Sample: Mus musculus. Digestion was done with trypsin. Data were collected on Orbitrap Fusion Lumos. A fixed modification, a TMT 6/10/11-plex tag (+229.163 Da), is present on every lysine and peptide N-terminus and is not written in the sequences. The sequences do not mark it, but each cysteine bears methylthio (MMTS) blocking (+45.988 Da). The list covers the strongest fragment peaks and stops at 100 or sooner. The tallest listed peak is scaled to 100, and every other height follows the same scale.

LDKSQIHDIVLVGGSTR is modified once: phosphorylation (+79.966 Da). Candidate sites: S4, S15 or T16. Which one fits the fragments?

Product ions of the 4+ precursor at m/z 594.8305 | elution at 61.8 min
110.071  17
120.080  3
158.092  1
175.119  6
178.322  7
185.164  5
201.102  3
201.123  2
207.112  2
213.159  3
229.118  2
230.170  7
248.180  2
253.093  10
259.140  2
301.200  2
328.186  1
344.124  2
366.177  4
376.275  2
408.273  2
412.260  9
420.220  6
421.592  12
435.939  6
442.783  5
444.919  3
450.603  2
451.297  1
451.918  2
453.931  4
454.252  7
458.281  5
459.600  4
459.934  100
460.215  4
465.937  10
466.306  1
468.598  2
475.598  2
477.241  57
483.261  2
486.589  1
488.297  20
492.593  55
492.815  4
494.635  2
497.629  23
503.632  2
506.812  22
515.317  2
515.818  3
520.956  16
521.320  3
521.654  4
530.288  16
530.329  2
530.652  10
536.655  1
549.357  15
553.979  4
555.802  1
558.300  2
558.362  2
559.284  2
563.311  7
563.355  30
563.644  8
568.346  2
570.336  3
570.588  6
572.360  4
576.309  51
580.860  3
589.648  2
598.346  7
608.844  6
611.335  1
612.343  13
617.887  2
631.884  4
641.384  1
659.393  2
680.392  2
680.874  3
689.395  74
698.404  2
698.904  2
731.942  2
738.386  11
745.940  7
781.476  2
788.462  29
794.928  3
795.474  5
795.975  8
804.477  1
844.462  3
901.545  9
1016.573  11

The assignment to S4 agrees with y5 at 477.241, b8(3+) at 492.593 and y6 at 576.309, while the assignment to S15 does not. The observation of y5 at 477.241, b8(3+) at 492.593 and y6 at 576.309 is consistent with S4 and inconsistent with T16. The modification is located at S4, i.e. LDKS(+79.97)QIHDIVLVGGSTR.

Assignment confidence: 0.99
Fragment ions: 689.395 y7, 477.241 y5, 492.593 b8(3+), 576.309 y6, 563.355 b6-98(2+), 788.462 y8, 506.812 b5-98(2+), 110.071 imm. H, 530.288 b9(3+), 612.343 b6(2+), 738.386 b8(2+), 1016.573 y10, 253.093 int HD, 901.545 y9, 563.644 b10(3+) isotope, 795.975 b10-98(2+) isotope, 745.940 b9-98(2+), 563.311 b10(3+), 230.170 tag ion, 454.252 b7(3+), 420.220 y4, 570.588 parent-98(4+) isotope, 175.119 y1, 185.164 int IV-28, 458.281 b2, 795.474 b10-98(2+), 442.783 b4-98(2+), 460.215 y5-17, 366.177 int IHD, 631.884 b7-98(2+), 794.928 b9(2+), 213.159 int IV, 680.874 b7(2+), 844.462 b10(2+), 570.336 parent-98(4+), 201.123 int DI-28, 483.261 b4-17(2+), 558.300 y6-18, 259.140 y2-17, 559.284 y6-17, 229.118 int DI, 408.273 b3(2+), 555.802 b5(2+), 158.092 y1-17, 328.186 int DIV